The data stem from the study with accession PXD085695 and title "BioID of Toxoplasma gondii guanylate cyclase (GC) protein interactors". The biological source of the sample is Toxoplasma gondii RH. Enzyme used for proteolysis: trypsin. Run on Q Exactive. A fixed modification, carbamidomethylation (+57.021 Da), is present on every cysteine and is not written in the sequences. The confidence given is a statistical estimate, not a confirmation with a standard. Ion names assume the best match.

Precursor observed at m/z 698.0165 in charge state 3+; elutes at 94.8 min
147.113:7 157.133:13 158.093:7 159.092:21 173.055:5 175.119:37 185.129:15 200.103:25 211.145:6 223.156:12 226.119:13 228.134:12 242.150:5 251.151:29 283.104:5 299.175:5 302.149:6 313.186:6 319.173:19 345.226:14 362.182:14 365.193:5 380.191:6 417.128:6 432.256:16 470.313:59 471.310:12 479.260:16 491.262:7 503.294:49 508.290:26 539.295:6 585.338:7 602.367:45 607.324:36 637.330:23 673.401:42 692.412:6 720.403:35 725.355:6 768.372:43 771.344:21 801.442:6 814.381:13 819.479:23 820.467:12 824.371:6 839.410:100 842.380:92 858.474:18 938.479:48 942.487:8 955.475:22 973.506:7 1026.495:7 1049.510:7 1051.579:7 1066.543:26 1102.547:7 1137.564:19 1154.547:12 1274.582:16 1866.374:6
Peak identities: 175.119 y1 | 345.226 y3 | 508.290 y4 | 637.330 y5 | 319.173 y5 2+ | 768.372 y6 | 839.410 y7 | 938.479 y8 | 1066.543 y9 | 1137.564 y10 | 251.151 b2 | 365.193 b3 | 771.344 b7 | 842.380 b8 | 955.475 b9 | 1026.495 b10 | 1154.547 b11 | 158.093 y1-NH3 | 491.262 y4-NH3 | 1049.510 y9-NH3 | 824.371 b8-H2O | 223.156 a2 | 814.381 a8 | 157.133 int. AI-CO | 173.055 int. DG | 185.129 int. AI | 200.103 int. AQ | 228.134 int. QV | 299.175 int. AQV | 313.186 int. IAQ
Putative IDs:
#1 LHNYDGAAIAQVAMEYGLR (confidence 99%)
Molecular formula: C92H142N26O28S
Calculated mass: 2091.0208 Da
Matched intensity: 56%
Backbone bonds with an ion: 13 of 18
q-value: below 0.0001
Source protein: Clathrin heavy chain (BN1205_084360, B9PTE8)
Position in protein: 1079-1097
Species: Toxoplasma gondii
Neutral mass: 2091.028 Da
Residues the ladder does not order: L1-H2, Y4-A7, G17-L18